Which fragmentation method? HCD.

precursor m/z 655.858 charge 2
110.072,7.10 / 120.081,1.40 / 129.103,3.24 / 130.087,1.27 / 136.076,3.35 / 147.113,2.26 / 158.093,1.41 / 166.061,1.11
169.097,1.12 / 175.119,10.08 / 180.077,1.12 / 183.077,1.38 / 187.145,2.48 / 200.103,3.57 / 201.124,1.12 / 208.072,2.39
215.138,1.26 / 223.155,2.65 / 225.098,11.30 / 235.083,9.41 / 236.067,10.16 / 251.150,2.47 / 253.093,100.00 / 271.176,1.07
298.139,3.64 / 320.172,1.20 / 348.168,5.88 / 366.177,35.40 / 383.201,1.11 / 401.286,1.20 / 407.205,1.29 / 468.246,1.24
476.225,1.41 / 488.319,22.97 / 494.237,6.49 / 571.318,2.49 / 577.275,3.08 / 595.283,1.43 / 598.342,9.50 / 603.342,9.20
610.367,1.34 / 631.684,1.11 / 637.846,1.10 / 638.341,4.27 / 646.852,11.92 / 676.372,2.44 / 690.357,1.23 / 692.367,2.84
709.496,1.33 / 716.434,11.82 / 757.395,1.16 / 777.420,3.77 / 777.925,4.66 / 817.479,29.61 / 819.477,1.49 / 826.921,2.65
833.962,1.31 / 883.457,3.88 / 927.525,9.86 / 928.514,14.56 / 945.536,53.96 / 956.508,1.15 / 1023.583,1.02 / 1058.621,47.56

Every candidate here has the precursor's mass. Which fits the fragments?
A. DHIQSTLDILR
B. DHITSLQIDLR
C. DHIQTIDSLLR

Result: C, DHIQTIDSLLR. Matches among the b and y ions: 9 for A, 6 for B and 13 for C.

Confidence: 99%
Fragment matches:
253.093: b2
945.536: y8
1058.621: y9
366.177: b3
817.479: y7
488.319: y4
928.514: y8-NH3
646.852: precursor-H2O²⁺
716.434: y6
225.098: a2
175.119: y1
927.525: y8-H2O
598.342: y10²⁺
235.083: b2-H2O
603.342: y5
110.072: imm H
494.237: b4
348.168: b3-H2O
577.275: b5-H2O
223.155: HI-CO internal
187.145: TI-CO internal
251.150: HI internal
595.283: b5
158.093: y1-NH3
476.225: b4-H2O
215.138: TI internal
690.357: b6-H2O
401.286: y3
201.124: SL internal
271.176: y2-NH3